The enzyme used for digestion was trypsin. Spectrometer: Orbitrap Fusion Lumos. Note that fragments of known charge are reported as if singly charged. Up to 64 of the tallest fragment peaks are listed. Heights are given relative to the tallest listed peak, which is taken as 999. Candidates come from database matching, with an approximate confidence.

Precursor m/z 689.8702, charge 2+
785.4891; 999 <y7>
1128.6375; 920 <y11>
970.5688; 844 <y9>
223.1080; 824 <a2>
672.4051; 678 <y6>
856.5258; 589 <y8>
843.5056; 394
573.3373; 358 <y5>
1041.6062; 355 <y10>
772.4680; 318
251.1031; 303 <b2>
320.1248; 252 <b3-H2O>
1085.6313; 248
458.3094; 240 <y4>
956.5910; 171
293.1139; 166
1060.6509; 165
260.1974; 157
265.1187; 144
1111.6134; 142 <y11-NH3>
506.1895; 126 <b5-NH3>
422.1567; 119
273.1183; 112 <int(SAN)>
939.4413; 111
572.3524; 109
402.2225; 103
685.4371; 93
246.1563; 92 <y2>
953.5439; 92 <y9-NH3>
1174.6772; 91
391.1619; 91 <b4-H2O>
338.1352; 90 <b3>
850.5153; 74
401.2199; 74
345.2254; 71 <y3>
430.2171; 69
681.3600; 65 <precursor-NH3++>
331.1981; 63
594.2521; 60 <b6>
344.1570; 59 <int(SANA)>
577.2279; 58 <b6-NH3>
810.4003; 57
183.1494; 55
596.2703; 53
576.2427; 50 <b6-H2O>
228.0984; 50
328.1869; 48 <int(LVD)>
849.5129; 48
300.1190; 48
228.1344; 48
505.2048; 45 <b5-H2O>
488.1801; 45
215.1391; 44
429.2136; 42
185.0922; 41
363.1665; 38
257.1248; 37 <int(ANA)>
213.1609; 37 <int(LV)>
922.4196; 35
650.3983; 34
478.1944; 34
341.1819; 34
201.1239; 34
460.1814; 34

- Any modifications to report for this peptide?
  None to report.

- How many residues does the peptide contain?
  Residue count: 13.

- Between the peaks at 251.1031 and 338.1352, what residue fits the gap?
  The gap is 87.0321, which matches serine (S), residue mass 87.0320.

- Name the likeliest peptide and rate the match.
  SYSANALVDLVAR
Certainty: firm

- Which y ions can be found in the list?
  y2, y3, y4, y5, y6, y7, y8, y9, y10 and y11.

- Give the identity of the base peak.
  The m/z 785.4891 peak is y7, meaning the last 7 residues (LVDLVAR), charge 1+.

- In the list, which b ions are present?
  b2, b3 and b6.